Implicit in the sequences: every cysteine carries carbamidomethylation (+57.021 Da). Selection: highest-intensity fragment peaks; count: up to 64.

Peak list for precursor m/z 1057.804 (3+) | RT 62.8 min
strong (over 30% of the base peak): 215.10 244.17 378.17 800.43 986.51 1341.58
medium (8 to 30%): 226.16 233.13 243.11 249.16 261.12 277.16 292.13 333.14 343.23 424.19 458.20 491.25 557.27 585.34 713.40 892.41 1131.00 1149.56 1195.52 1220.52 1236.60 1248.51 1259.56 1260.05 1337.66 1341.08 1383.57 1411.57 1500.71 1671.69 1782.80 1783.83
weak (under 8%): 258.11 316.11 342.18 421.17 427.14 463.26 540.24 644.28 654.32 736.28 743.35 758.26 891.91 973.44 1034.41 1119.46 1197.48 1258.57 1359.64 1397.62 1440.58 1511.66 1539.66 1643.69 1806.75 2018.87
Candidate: DVYIYQEGEEYPYYTSYWSQNQVPK, carrying a sodium ion in place of a proton (+21.982 Da) at an undetermined site
Match confidence: 0.90
Organism: Galleria mellonella; Observed mass: 3170.390 Da
Labelled peaks: b2 (215.10), y2-H2O (226.16), internal-YP-CO (233.13), internal-QN (243.11), y2 (244.17), internal-YI-CO (249.16), internal-QE (258.11), internal-YP (261.12), internal-YI (277.16), internal-YQ (292.13), internal-EGE (316.11), internal-NQV (342.18), y3 (343.23), b3 (378.17), internal-YQE (421.17), internal-YPY (424.19), internal-SQNQ (458.20), a4 (463.26), b4 (491.25), y5 (585.34), y6 (713.40), y7 (800.43), y8 (986.51), y18²⁺ (1131.00), y9 (1149.56), y19²⁺ (1195.52), a10 (1220.52), y10 (1236.60), b10 (1248.51), y11 (1337.66), y21²⁺ (1341.08), y21²⁺ 13C (1341.58), a11 (1383.57), y22²⁺ (1397.62), b11 (1411.57), y12 (1500.71), a13 (1643.69), b13 (1671.69)

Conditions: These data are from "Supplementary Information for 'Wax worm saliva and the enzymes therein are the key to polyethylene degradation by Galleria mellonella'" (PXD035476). The sample originates from Galleria mellonella. Saliva diluted in Tris-Cl/NaCl/DTT/glycerol buffer; tryptic peptides separated on Easy-nLC 1000 with PepMap C18 (15 cm), 60 min gradient; Q Exactive HF, data-dependent top-15 HCD, positive mode; Sequest/Proteome Discoverer search. Experimental condition: material: saliva; time: larva; medium: beeswax. Peptides were produced with trypsin as the protease. Spectra from Q Exactive HF.